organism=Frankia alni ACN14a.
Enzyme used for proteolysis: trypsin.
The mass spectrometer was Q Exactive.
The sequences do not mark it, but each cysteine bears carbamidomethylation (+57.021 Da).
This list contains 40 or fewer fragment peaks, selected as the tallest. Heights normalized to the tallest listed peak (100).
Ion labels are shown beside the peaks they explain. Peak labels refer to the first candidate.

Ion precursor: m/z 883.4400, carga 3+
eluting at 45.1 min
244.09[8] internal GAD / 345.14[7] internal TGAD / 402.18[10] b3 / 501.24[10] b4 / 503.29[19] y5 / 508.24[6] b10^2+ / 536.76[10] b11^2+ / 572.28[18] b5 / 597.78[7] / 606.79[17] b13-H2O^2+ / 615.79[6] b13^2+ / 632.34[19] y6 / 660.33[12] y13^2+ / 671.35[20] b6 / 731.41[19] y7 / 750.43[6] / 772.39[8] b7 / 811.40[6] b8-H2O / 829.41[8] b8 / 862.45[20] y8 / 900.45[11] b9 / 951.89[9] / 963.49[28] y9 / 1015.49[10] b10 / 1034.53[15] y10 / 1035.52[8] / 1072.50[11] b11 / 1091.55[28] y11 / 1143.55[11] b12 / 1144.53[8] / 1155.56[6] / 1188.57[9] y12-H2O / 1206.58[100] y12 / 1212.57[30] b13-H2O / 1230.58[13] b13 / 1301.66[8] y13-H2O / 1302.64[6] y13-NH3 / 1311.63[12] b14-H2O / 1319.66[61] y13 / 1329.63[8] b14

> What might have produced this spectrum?
YTHVAVTGADGASVIN(+0.98)GATMVEGATVR
P(correct): 0.99
Other possibilities: -

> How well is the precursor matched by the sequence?
theoretical_mz=883.4377; error=+2.6 ppm.

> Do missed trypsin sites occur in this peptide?
No missed sites.

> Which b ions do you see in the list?
b3, b4, b5, b6, b7, b8, b9, b10, b11, b12, b13 and b14.

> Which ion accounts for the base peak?
The annotation at m/z 1206.58 is y12, which stands for the last 12 residues (NGATMVEGATVR), charge 1+.